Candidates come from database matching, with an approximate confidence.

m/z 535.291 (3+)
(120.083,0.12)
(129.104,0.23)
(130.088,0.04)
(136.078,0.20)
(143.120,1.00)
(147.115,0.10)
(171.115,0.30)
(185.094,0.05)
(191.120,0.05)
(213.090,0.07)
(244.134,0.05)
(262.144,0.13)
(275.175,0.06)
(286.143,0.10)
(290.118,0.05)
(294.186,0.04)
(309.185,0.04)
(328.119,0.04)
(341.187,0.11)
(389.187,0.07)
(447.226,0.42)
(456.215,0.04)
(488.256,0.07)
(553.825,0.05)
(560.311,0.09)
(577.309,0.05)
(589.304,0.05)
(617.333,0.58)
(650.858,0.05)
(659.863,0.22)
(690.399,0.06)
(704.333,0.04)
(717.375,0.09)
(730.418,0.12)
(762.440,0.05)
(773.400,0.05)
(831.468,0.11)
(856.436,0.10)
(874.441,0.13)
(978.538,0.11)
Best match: GIDPDKFTIGIGQDK (99%)
Chemical formula: C71H114N18O24; Calculated monoisotopic mass: 1602.8253 Da; Share of listed intensity explained: 86%; Cleavages seen: 11 of 14; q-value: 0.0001; Neutral mass: 1602.851 Da; Order taken from the database: G1-I2, P4-D5, G12-Q13
Assigned peaks: y1+ 147.115; y2+ 262.144; y4+ 447.226; y5+ 560.311; y6+ 617.333; y7+ 730.418; y8+ 831.468; y9+ 978.538; y10++ 553.825; y12++ 659.863; y13++ 717.375; b2+ 171.115; b3+ 286.143; b7+ 773.400; b8+ 874.441; y1-H2O+ 129.104; y1-NH3+ 130.088; y2-H2O+ 244.134; y12-H2O++ 650.858; b8-H2O+ 856.436; a2+ 143.120; internal DP-CO 185.094; internal DP 213.090; internal DPD 328.119; internal PDK 341.187; internal DPDK 456.215; internal PDKF 488.256; internal PDKFT 589.304; Imm-F 120.083

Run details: The peptides result from digestion with trypsin. Setup: Q Exactive HF-X, HCD.